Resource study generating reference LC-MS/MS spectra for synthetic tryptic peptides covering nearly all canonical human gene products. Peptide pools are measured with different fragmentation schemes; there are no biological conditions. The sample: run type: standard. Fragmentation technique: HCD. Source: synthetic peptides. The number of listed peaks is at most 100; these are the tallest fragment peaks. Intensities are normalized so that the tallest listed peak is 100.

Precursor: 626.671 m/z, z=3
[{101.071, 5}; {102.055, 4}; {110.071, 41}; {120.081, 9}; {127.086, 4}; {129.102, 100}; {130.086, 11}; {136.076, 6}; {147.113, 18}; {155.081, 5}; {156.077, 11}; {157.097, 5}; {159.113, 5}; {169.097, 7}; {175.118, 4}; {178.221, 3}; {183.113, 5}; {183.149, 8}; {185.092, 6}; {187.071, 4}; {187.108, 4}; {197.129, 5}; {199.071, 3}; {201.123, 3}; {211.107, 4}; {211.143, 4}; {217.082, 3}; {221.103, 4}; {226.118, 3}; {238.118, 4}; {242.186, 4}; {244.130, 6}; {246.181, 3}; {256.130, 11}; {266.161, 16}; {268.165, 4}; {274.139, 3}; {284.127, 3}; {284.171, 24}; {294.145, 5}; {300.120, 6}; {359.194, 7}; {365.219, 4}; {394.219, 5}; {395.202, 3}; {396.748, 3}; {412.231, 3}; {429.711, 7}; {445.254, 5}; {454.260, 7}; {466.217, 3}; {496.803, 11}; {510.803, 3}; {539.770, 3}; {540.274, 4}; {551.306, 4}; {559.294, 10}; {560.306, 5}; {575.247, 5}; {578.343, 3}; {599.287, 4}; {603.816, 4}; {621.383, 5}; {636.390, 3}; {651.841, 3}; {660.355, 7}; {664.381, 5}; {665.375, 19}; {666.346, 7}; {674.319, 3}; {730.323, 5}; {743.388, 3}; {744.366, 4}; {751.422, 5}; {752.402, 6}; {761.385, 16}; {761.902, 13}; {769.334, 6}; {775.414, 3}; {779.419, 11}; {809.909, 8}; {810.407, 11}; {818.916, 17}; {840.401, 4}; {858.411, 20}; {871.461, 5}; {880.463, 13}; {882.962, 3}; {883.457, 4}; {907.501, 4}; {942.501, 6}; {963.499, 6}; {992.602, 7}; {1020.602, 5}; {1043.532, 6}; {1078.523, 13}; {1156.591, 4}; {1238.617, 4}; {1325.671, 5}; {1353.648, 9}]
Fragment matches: y1 at 147.113, y2 at 284.171, y3 at 412.231, y4 at 559.294, y5 at 674.319, y7 at 858.411, y7^2+ at 429.711, y13^2+ at 761.385, y14^2+ at 818.916, y15^2+ at 882.962, b2 at 242.186, b8 at 907.501, b8^2+ at 454.260, b9 at 1020.602, b9^2+ at 510.803, b12^2+ at 660.355, y1-H2O at 129.102, y1-NH3 at 130.086, y2-H2O at 266.161, y3-H2O at 394.219, y3-NH3 at 395.202, y7-H2O at 840.401, y13-H2O^2+ at 752.402, y14-H2O^2+ at 809.909, y14-NH3^2+ at 810.407, b8-H2O^2+ at 445.254, b12-NH3^2+ at 651.841, a9 at 992.602, PSD internal at 300.120, DGHR internal at 466.217, PSDFQ internal at 575.247, imm(Q) at 101.071, imm(H) at 110.071, imm(F) at 120.081, y15^2+ isotope at 883.457
Likeliest peptide: LKDGHRISLPSDFQHK
Match confidence: high, 99%
Mods: none | Molecular formula: C83H132N26O24 | Calculated mass: 1876.9908 Da | Precursor neutral mass: 1876.991 Da | Order not fixed by the main ion series: G4-S8, P10-S11